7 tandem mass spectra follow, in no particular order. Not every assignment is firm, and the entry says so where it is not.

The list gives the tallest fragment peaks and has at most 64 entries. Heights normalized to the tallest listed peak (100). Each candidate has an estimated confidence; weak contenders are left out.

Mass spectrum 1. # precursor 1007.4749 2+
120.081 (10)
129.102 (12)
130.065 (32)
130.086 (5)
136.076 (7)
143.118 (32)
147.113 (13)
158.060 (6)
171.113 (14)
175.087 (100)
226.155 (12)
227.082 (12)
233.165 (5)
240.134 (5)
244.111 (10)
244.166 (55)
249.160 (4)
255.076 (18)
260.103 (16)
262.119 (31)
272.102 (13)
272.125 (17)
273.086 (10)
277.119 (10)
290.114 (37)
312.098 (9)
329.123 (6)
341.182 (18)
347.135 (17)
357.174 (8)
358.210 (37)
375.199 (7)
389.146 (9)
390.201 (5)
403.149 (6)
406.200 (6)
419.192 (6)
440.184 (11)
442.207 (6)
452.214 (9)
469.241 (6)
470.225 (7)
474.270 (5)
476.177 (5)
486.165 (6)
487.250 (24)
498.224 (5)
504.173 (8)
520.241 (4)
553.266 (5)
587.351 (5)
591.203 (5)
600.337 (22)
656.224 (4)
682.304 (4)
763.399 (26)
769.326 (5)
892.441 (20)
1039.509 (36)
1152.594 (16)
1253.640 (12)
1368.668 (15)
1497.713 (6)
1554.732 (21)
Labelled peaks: 147.11 -> y1 +K, 244.17 -> y2 +P, 358.21 -> y3 +N, 487.25 -> y4 +E, 600.34 -> y5 +L, 763.40 -> y6 +Y, 892.44 -> y7 +E, 1039.51 -> y8 +F, 1152.59 -> y9 +L, 1253.64 -> y10 +T, 1368.67 -> y11 +D, 1497.71 -> y12 +E, 1554.73 -> y13 +G, 171.11 -> b2 +GI, 129.10 -> y1-H2O, 130.09 -> y1-NH3, 226.16 -> y2-H2O, 341.18 -> y3-NH3, 469.24 -> y4-H2O, 470.23 -> y4-NH3, 240.13 -> b3-H2O, 442.21 -> b4-H2O, 143.12 -> a2, 260.10 -> internal W(+15.99)G, 262.12 -> internal SW(+15.99)-CO, 272.10 -> internal SW(+15.99)-H2O, 277.12 -> internal FE, 290.11 -> internal SW(+15.99), 329.12 -> internal SW(+15.99)G-H2O, 347.14 -> internal SW(+15.99)G, 357.17 -> internal LEN, 389.15 -> internal W(+15.99)GE, 390.20 -> internal LFE, 403.15 -> internal GEDT, 406.20 -> internal EYL, 440.18 -> internal FEY, 476.18 -> internal SW(+15.99)GE, 504.17 -> internal W(+15.99)GED, 520.24 -> internal YLEN, 553.27 -> internal LFEY, 120.08 -> F immonium, 136.08 -> Y immonium
Match: GISW(+15.99)GEDTLFEYLENPK
Probability correct: 0.75
Observed mass: 2012.935 Da

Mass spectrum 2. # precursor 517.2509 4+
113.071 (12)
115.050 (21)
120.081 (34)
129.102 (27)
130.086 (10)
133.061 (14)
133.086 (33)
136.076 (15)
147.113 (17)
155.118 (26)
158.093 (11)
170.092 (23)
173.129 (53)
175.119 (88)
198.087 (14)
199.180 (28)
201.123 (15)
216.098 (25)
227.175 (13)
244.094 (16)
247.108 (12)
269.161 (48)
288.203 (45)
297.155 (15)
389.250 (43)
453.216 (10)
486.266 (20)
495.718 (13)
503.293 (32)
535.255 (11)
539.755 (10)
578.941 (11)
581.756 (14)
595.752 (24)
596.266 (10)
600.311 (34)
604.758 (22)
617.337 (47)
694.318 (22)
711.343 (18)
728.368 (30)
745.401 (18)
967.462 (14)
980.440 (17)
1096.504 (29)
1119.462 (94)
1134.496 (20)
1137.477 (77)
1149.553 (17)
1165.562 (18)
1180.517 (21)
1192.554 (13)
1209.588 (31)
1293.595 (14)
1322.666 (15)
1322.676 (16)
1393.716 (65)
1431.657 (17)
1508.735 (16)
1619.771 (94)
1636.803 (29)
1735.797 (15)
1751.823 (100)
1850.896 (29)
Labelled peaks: 175.12 -> y1 +R, 288.20 -> y2 +I, 389.25 -> y3 +T, 503.29 -> y4 +N, 617.34 -> y5 +N, 745.40 -> y6 +Q, 1096.50 -> y9 +E(+37.95)AL, 1209.59 -> y10 +I, 1322.68 -> y11 +L, 1393.72 -> y12 +A, 1508.74 -> y13 +D, 1636.80 -> y14 +Q, 1751.82 -> y15 +D, 1850.90 -> y16 +V, 115.05 -> b2 +GG, 216.10 -> b3 +T, 1137.48 -> b11, 158.09 -> y1-NH3, 486.27 -> y4-NH3, 600.31 -> y5-NH3, 728.37 -> y6-NH3, 539.76 -> y9-H2O++, 1192.55 -> y10-NH3, 1619.77 -> y14-NH3, 967.46 -> y17-H2O++, 198.09 -> b3-H2O, 297.16 -> b4-H2O, 1119.46 -> b11-H2O, 1431.66 -> b14-H2O, 173.13 -> internal TV-CO, 199.18 -> internal LI-CO, 201.12 -> internal TV, 227.18 -> internal LI, 244.09 -> internal DQ
Match: GGTVDQDALIEALQNNTIR with a calcium ion in place of two protons (+37.947 Da) (unlocalised)
Probability correct: 0.90
Observed mass: 2064.974 Da

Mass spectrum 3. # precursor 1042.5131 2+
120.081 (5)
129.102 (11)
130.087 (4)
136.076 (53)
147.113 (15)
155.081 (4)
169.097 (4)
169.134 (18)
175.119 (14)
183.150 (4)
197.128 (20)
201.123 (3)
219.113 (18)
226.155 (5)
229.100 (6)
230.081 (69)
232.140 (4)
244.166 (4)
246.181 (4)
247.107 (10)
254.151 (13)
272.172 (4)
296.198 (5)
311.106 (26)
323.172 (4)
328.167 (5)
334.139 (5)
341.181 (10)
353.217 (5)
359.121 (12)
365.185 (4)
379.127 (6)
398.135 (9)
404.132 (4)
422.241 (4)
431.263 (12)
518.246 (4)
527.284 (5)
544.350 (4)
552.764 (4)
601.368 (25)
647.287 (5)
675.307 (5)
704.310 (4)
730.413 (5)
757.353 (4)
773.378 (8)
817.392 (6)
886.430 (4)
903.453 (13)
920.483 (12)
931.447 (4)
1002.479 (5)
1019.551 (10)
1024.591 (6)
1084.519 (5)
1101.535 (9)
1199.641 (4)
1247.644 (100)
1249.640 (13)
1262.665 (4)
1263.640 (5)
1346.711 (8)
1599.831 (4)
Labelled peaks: 147.11 -> y1 +K, 246.18 -> y2 +V, 431.26 -> y4 +NA, 544.35 -> y5 +L, 601.37 -> y6 +G, 730.41 -> y7 +E, 920.48 -> y8 +W(+3.99), 1019.55 -> y9 +V, 1247.64 -> y11 +PM, 1346.71 -> y12 +V, 311.11 -> b2 +YM(+15.99), 398.14 -> b3 +S, 129.10 -> y1-H2O, 130.09 -> y1-NH3, 903.45 -> y8-NH3, 247.11 -> b2-CH4SO, 334.14 -> b3-CH4SO, 773.38 -> b8-CH4SO, 155.08 -> internal GP, 169.13 -> internal PV-CO, 197.13 -> internal PV, 229.10 -> internal PM, 254.15 -> internal GPV, 296.20 -> internal PVV, 328.17 -> internal VPM, 341.18 -> internal SGPV, 353.22 -> internal GPVV, 379.13 -> internal M(+15.99)SSG, 518.25 -> internal PMVW(+3.99), 647.29 -> internal PMVW(+3.99)E, 704.31 -> internal PMVW(+3.99)EG, 136.08 -> Y immonium
Match: YM(+15.99)SSGPVVPMVW(+3.99)EGLNAVK
Probability correct: 0.90
Calculated monoisotopic mass: 2083.0118 Da; Backbone bonds with an ion: 12 of 18; Observed mass: 2083.012 Da

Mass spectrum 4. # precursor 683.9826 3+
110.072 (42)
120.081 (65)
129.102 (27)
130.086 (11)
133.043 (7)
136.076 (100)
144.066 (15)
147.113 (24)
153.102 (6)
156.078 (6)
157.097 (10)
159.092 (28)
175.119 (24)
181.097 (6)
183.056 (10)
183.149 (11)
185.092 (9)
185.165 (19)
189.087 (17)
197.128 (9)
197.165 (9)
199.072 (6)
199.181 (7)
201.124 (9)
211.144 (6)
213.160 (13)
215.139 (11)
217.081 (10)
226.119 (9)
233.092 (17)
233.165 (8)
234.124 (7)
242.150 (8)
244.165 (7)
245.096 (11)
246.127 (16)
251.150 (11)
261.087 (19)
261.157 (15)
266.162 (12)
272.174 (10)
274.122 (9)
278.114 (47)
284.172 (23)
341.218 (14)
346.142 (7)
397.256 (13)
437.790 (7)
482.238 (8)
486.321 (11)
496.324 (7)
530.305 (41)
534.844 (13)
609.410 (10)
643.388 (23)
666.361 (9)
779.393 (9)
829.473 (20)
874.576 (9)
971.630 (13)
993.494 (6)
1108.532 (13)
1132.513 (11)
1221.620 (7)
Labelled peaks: 147.11 -> y1 +K, 284.17 -> y2 +H, 397.26 -> y3 +L, 496.32 -> y4 +V, 609.41 -> y5 +L, 278.11 -> b2 +YN, 129.10 -> y1-H2O, 130.09 -> y1-NH3, 266.16 -> y2-H2O, 261.09 -> b2-NH3, 110.07 -> H immonium, 120.08 -> F immonium, 133.04 -> C(cam) immonium, 136.08 -> Y immonium
Match: YNFPMTC(+57.02)TDYM(+15.99)LVLHK selected as M+1
Probability correct: 0.45
Next best: YNFPM(+15.99)TC(+57.02)TDYMLVLHK selected as M+1 0.45
Localization is not certain.
Observed mass: 2048.926 Da (M+1 peak)

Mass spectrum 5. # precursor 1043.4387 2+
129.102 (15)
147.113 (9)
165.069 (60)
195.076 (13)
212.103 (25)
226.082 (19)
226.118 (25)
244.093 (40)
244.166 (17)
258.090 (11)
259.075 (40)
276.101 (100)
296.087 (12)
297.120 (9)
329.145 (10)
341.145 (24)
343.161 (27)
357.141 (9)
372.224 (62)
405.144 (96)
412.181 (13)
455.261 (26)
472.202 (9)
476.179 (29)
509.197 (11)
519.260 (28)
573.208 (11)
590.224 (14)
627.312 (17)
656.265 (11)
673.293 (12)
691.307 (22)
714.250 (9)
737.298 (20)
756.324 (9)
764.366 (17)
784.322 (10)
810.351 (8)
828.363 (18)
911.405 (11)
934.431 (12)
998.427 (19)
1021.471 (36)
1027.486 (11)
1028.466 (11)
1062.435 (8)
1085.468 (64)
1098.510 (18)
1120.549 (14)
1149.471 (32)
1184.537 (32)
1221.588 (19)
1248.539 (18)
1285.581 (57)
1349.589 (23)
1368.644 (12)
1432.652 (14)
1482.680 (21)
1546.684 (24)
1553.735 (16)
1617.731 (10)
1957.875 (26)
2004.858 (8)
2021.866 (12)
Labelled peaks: 147.11 -> y1 +K, 372.22 -> y3 +PQ, 1062.44 -> y9, 1149.47 -> y10 +S, 1248.54 -> y11 +V, 1349.59 -> y12 +T, 276.10 -> b2 +M(+15.99)Q, 405.14 -> b3 +E, 476.18 -> b4 +A, 590.22 -> b5 +N, 737.30 -> b6 +F, 129.10 -> y1-H2O, 212.10 -> b2-CH4SO, 258.09 -> b2-H2O, 259.08 -> b2-NH3, 341.15 -> b3-CH4SO, 412.18 -> b4-CH4SO, 673.29 -> b6-CH4SO, 329.15 -> internal QEA
Match: M(+15.99)QEANFTVSSM(+31.99)HGDMPQK
Probability correct: 0.55
Next best: M(+15.99)QEANFTVSSMHGDM(+31.99)PQK 0.35
Localization is not certain.
Observed mass: 2084.863 Da

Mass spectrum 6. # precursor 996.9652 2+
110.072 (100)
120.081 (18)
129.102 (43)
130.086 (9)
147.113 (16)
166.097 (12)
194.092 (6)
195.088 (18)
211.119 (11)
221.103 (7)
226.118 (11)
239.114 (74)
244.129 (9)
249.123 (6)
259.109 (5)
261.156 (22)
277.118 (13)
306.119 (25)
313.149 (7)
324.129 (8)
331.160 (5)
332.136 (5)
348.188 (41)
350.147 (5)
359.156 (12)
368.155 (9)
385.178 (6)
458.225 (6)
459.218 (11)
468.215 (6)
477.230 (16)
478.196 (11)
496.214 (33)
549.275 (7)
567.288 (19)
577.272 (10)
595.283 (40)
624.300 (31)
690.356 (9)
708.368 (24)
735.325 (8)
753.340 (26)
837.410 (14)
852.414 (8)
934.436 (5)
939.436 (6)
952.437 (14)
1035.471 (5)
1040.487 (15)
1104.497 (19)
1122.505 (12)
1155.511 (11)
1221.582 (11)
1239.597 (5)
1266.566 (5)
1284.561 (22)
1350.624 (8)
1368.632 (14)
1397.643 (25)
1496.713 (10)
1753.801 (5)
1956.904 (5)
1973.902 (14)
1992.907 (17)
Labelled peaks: 147.11 -> y1 +K, 261.16 -> y2 +N, 348.19 -> y3 +S, 477.23 -> y4 +E, 624.30 -> y5 +F, 753.34 -> y6 +E, 852.41 -> y7 +V, 939.44 -> y8 +S, 1040.49 -> y9 +T, 1155.51 -> y10 +D, 1284.56 -> y11 +E, 1397.64 -> y12 +I, 1496.71 -> y13 +V, 1753.80 -> y15 +EQ, 239.11 -> b2 +HT, 368.16 -> b3 +E, 496.21 -> b4 +Q, 595.28 -> b5 +V, 708.37 -> b6 +I, 837.41 -> b7 +E, 952.44 -> b8 +D, 1239.60 -> b11 +TSV, 1368.63 -> b12 +E, 129.10 -> y1-H2O, 130.09 -> y1-NH3, 244.13 -> y2-NH3, 331.16 -> y3-NH3, 459.22 -> y4-H2O, 735.33 -> y6-H2O, 221.10 -> b2-H2O, 350.15 -> b3-H2O, 577.27 -> b5-H2O, 690.36 -> b6-H2O, 1035.47 -> b9-H2O, 1122.51 -> b10-H2O, 1221.58 -> b11-H2O, 1350.62 -> b12-H2O, 211.12 -> a2, 567.29 -> a5, 249.12 -> internal EF-CO, 259.11 -> internal EF-H2O, 277.12 -> internal EF, 359.16 -> internal TEQ, 458.23 -> internal TEQV, 478.20 -> internal FESN, 110.07 -> H immonium, 120.08 -> F immonium
Match: HTEQVIEDTSVEFESNK selected as M+1
Probability correct: 0.99
Calculated monoisotopic mass: 1990.9120 Da; Backbone bonds with an ion: 15 of 16; Observed mass: 1991.916 Da (M+1 peak)

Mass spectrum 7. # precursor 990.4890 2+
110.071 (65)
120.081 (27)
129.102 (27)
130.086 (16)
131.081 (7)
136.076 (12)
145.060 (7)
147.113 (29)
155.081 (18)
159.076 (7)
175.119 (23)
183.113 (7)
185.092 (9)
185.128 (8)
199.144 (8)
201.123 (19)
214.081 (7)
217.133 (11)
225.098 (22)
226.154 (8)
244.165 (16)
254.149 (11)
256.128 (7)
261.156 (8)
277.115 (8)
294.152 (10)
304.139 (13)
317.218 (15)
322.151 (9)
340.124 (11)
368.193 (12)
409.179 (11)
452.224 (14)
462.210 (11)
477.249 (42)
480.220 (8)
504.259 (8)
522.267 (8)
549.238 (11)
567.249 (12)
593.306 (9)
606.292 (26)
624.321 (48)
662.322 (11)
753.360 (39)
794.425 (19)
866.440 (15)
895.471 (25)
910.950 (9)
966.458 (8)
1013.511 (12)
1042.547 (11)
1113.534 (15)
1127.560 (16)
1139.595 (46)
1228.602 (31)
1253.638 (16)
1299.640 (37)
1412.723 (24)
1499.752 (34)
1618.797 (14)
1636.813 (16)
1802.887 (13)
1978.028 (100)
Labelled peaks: 147.11 -> y1 +K, 317.22 -> y3 +GI, 477.25 -> y4 +C(+57.02), 606.29 -> y5 +E, 753.36 -> y6 +F, 866.44 -> y7 +I, 1013.51 -> y8 +F, 1127.56 -> y9 +N, 1228.60 -> y10 +T, 1299.64 -> y11 +A, 1412.72 -> y12 +L, 1499.75 -> y13 +S, 1636.81 -> y14 +H, 910.95 -> y16++ +PS, 159.08 -> b2 +SA, 256.13 -> b3 +P, 480.22 -> b5 +SH, 567.25 -> b6 +S, 966.46 -> b10, 1113.53 -> b11 +F, 129.10 -> y1-H2O, 130.09 -> y1-NH3, 1618.80 -> y14-H2O, 1802.89 -> y16-H2O, 462.21 -> b5-H2O, 549.24 -> b6-H2O, 662.32 -> b7-H2O, 131.08 -> a2, 452.22 -> a5, 183.11 -> internal SL-H2O, 185.09 -> internal PS, 185.13 -> internal LA, 201.12 -> internal SL, 225.10 -> internal SH, 277.12 -> internal FE, 304.14 -> internal PSH-H2O, 322.15 -> internal PSH, 522.27 -> internal NFIF, 593.31 -> internal PSHSLA, 110.07 -> H immonium, 120.08 -> F immonium
Match: SAPSHSLATNFIFEC(+57.02)GIK selected as M+1
Probability correct: 0.99
Calculated monoisotopic mass: 1977.9618 Da; Backbone bonds with an ion: 15 of 17; Observed mass: 1978.963 Da (M+1 peak)

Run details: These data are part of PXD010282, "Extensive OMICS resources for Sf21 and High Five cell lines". The study's record names Spodoptera frugiperda and Trichoplusia ni. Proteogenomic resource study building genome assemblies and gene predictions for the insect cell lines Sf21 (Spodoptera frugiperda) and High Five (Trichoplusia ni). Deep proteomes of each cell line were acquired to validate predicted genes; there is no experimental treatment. Enzymatic digestion was performed using trypsin. Processing: isotope clusters collapsed and converted to charge 1; other peaks left as measured.